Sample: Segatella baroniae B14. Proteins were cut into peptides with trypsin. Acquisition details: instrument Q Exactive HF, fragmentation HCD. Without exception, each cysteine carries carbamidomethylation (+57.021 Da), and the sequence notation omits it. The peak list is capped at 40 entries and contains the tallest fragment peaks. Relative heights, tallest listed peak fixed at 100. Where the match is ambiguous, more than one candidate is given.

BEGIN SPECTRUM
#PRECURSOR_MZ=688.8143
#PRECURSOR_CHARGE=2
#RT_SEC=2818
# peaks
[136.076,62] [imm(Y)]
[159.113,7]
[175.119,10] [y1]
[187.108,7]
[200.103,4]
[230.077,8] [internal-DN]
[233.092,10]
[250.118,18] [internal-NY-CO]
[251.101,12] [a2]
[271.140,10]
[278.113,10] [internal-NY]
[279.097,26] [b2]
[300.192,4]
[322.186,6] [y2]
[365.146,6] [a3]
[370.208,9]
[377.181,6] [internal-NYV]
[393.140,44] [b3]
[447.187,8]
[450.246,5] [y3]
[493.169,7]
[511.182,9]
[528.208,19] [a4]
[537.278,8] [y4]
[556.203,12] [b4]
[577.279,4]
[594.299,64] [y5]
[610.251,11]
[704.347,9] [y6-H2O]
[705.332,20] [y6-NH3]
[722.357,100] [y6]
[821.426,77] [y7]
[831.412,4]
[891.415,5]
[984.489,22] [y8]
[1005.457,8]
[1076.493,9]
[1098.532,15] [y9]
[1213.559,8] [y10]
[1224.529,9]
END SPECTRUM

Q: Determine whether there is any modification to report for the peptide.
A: No modification to report.

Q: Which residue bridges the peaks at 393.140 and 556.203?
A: For a gap of 163.063, the match is tyrosine (Y), with residue mass 163.063.

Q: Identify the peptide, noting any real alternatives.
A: YDNYVQGSQFR (very high)

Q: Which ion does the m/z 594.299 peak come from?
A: The peak at m/z 594.299 belongs to y5, i.e. the last 5 residues (GSQFR), charge 1+.

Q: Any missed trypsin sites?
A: No missed cleavages.